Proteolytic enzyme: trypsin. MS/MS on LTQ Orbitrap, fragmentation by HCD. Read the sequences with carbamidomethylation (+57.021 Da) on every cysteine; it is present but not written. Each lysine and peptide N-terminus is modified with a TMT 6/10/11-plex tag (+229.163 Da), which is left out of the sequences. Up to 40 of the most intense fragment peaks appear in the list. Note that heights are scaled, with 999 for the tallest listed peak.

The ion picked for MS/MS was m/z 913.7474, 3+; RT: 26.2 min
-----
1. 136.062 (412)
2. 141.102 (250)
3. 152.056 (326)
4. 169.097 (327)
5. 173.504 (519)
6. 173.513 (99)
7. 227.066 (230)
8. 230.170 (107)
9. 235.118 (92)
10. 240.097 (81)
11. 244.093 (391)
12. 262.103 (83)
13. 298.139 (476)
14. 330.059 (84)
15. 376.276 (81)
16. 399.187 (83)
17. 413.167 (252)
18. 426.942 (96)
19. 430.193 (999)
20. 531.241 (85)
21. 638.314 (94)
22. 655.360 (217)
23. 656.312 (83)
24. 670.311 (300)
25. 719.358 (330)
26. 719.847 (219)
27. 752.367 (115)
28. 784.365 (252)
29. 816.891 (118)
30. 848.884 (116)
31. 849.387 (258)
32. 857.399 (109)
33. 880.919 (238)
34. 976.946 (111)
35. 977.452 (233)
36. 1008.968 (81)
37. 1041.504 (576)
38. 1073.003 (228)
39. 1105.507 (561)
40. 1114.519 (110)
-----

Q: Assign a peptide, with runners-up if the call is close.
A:
1) M(+15.99)QVDQEEPHVEEQQQQTPAEN [high]

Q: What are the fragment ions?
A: 230.170 [cleaved tag], 244.093 [y2-H2O], 262.103 [y2], 298.139 [int PAE], 399.187 [int TPAE], 413.167 [y4-NH3], 430.193 [y4], 531.241 [y5], 655.360 [b4-CH4SO], 670.311 [b9^2], 719.358 [b4], 719.847 [b10^2], 784.365 [b11^2], 848.884 [b12^2], 976.946 [b14^2], 977.452 [b14^2+i], 1041.504 [b7-CH4SO], 1105.507 [b7]

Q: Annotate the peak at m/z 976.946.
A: m/z 976.946 represents b14^2, namely the first 14 residues (MQVDQEEPHVEEQQ), charge 2+.